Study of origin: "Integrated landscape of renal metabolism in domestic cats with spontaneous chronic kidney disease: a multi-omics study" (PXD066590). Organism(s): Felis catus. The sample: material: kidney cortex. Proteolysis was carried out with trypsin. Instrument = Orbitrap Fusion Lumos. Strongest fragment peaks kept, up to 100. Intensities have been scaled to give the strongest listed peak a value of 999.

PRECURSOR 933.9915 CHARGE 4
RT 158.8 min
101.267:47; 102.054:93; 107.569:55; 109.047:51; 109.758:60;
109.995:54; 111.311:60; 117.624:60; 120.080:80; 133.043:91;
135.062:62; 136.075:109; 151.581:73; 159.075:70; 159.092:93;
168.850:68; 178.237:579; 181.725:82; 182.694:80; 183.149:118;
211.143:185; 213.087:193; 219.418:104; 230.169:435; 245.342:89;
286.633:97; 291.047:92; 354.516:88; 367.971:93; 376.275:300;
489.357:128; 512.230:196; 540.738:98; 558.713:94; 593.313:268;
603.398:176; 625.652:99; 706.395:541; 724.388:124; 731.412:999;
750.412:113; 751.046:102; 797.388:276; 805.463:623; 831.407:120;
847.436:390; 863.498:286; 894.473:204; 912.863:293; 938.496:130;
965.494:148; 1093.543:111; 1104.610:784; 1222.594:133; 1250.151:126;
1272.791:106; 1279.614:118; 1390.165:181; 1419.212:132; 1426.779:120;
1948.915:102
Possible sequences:
1. (+229.16)-AYEIVC(+57.02)QEGSNLNPDLGELVVVPLYPEEK(+229.16), probability 0.90
PTMs: a TMT 6/10/11-plex tag on the N-terminus, carbamidomethylation on C6 and a TMT 6/10/11-plex tag on K29 | Calculated monoisotopic mass: 3731.9374 Da | Mass error: -0.1 ppm | Share of listed intensity explained: 47% | Bonds covered: 11 of 28 | From protein: Helicase ATP-binding domain-containing protein (DHX32, A0ABI7WZS1) | Location: 288-316 | Precursor neutral mass: 3731.937 Da | Order not fixed by the main ion series: A1-E3, S10-V22, P23-L24, P26-E28
Marked peaks: y4 at 731.41, y7 at 1104.61, b5 at 805.46, b4 at 706.40, tag ion at 230.17, y1 at 376.28, b3 at 593.31, y5 at 894.47, internal PDLGE at 512.23, b6 at 965.49, b8 at 1222.59, b9 at 1279.61, b7 at 1093.54, imm. Y at 136.08, imm. E at 102.05, imm. C(cam) at 133.04